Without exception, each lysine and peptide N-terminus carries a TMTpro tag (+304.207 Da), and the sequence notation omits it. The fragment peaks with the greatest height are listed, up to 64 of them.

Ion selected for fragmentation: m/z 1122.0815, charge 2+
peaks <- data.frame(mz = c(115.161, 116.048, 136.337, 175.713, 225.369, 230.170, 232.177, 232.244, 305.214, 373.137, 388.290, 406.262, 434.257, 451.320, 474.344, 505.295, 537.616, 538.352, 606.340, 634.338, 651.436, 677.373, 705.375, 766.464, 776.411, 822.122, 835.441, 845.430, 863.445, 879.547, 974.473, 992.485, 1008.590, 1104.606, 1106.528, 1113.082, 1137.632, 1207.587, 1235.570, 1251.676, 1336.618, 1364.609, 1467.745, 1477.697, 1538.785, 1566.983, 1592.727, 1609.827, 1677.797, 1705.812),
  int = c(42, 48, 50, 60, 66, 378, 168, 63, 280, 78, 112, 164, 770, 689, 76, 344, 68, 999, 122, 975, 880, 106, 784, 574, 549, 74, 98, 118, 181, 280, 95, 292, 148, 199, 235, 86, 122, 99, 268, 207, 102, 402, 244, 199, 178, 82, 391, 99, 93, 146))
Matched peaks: 451.320 y1 +K, 538.352 y2 +S, 651.436 y3 +I, 766.464 y4 +D, 879.547 y5 +I, 1008.590 y6 +E, 1137.632 y7 +E, 1251.676 y8 +N, 1467.745 y10 +SE, 1538.785 y11 +A, 1609.827 y12 +A, 434.257 b1 +E, 505.295 b2 +A, 634.338 b3 +E, 705.375 b4 +A, 776.411 b5 +A, 863.445 b6 +S, 992.485 b7 +E, 1106.528 b8 +N, 1235.570 b9 +E, 1364.609 b10 +E, 1477.697 b11 +I, 1592.727 b12 +D, 1705.812 b13 +I, 845.430 b6-H2O, 974.473 b7-H2O, 406.262 a1, 606.340 a3, 1336.618 a10, 1113.082 prec-H2O++, 373.137 internal-ENE, 305.214 cleaved tag
Sequence: EAEAASENEEIDISK
Estimated probability: 99%
Mods: only the fixed ones; Formula: C82[13C]14H157N19[15N]4O37; Calculated mass: 2242.1462 Da; Cleavages seen: 14 of 14; Species: Mus musculus; Precursor neutral mass: 2242.148 Da; Order taken from the database: none

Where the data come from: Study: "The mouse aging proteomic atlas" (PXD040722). The sample under study is from Mus musculus. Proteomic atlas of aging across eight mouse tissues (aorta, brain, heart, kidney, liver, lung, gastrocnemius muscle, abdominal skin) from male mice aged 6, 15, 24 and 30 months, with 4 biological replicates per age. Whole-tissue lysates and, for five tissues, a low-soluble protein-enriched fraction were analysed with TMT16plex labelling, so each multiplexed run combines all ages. Experimental condition: strain: C57BL/6J; genotype: wild type; mixed in run: ages 6, 15, 24 and 30 months. Protease: trypsin. Instrument: Orbitrap Fusion Lumos.